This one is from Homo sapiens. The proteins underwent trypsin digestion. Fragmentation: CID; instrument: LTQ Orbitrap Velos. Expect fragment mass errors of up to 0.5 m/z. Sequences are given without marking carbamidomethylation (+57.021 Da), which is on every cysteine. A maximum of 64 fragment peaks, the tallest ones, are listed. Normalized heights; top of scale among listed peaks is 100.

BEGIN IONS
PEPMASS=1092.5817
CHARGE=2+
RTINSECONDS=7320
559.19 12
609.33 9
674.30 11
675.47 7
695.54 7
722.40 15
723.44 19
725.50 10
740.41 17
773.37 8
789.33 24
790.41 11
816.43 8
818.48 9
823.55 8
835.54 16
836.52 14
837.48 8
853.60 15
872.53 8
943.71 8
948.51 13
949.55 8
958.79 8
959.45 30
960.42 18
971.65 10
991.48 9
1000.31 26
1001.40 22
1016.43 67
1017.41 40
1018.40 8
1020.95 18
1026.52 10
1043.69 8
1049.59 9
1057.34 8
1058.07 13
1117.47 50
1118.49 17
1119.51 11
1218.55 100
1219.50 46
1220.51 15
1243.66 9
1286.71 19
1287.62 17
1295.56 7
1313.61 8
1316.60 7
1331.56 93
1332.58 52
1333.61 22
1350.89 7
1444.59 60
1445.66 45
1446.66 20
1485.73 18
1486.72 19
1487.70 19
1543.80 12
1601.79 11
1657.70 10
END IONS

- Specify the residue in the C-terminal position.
  Lysine (K).

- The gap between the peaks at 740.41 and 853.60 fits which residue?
  The observed gap, 113.19, agrees with the residue mass of leucine or isoleucine (L/I), 113.08.

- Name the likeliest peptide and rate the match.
  1. ILATGANVILTTGGIDDMCLK[Label:13C(6)15N(2)]	99%

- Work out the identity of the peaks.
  [(559.19, "y4 or y10^2+"), (674.30, "y5"), (722.40, "b8-H2O"), (723.44, "b8-NH3"), (740.41, "b8"), (789.33, "y6"), (790.41, "y6 isotope"), (835.54, "b9-H2O"), (853.60, "b9"), (948.51, "b10-H2O"), (959.45, "y8"), (960.42, "y8 isotope"), (1016.43, "y9"), (1017.41, "y9 isotope"), (1049.59, "b11-H2O"), (1117.47, "y10"), (1118.49, "y10 isotope"), (1218.55, "y11"), (1219.50, "y11 isotope"), (1313.61, "y12-H2O"), (1331.56, "y12"), (1332.58, "y12 isotope"), (1444.59, "y13"), (1445.66, "y13 isotope"), (1543.80, "y14"), (1657.70, "y15")]

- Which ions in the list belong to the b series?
  b8 and b9.